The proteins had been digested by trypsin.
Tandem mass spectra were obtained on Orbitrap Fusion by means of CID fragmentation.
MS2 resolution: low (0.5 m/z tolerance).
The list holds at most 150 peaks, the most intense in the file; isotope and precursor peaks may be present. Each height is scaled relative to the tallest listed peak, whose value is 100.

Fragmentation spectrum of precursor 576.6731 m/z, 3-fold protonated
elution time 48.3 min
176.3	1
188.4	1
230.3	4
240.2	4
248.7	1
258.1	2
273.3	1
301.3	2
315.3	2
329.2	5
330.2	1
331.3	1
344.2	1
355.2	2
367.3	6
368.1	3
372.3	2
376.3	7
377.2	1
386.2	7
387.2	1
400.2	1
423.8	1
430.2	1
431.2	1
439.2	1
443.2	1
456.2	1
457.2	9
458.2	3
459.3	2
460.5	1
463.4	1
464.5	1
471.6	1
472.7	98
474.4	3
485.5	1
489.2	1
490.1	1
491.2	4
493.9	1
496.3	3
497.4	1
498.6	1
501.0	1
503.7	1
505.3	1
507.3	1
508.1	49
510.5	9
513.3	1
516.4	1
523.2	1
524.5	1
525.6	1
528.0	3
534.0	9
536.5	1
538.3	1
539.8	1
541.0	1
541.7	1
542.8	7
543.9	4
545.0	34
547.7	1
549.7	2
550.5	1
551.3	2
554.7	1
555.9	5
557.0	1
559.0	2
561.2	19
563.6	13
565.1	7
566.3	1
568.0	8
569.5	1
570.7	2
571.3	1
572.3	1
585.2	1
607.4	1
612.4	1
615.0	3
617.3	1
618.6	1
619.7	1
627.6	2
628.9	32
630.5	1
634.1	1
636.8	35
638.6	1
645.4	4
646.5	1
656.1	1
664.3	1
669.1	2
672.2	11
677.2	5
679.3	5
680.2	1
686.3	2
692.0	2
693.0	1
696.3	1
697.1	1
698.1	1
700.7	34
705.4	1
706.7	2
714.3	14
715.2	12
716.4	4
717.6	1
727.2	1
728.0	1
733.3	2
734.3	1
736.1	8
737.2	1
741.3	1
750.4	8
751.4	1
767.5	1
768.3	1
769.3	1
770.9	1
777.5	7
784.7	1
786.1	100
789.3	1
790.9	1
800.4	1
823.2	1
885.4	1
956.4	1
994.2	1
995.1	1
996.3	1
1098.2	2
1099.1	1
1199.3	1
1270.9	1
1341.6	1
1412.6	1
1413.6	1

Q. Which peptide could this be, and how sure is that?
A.
1. (ac)-SQAGAQEAPIK(tmt)K(tmt): confident

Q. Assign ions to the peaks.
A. 230.3 is a2; 240.2 is b2-H2O; 301.3 is a3; 329.2 is b3; 367.3 is y2^2; 376.3 is y1; 377.2 is y1 13C; 386.2 is b4; 387.2 is b4 13C; 457.2 is b5; 458.2 is b5 13C; 472.7 is y4^2; 508.1 is y5^2; 534.0 is y11^3; 563.6 is y6-H2O^2; 570.7 is parent-H2O^3; 627.6 is y7-H2O^2; 636.8 is y7^2; 672.2 is y8^2; 700.7 is y9^2; 714.3 is b7; 736.1 is y10^2

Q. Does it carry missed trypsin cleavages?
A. Yes, 1; the enzyme did not cut after K11.